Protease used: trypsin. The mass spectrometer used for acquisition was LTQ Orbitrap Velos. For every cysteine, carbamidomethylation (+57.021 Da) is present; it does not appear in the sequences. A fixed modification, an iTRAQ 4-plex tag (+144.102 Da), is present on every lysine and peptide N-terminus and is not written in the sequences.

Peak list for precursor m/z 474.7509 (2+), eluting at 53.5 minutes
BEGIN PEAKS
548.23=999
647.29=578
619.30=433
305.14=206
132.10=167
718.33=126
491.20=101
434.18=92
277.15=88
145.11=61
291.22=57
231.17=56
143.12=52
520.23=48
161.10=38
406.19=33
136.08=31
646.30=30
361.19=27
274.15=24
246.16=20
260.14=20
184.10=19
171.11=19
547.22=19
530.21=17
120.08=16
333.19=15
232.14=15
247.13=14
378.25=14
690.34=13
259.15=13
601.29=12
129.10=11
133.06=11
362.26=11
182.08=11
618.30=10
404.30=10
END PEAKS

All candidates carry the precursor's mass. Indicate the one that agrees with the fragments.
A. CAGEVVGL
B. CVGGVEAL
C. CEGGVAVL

C: CEGGVAVL.

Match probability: 0.99
Annotated peaks:
- 548.23: b4
- 647.29: b5
- 619.30: a5
- 305.14: b1
- 132.10: y1
- 718.33: b6
- 491.20: b3
- 434.18: b2
- 277.15: a1
- 145.11: whole tag
- 231.17: y2
- 143.12: internal VA-CO
- 520.23: a4
- 406.19: a2
- 171.11: internal VA
- 530.21: b4-H2O
- 690.34: a6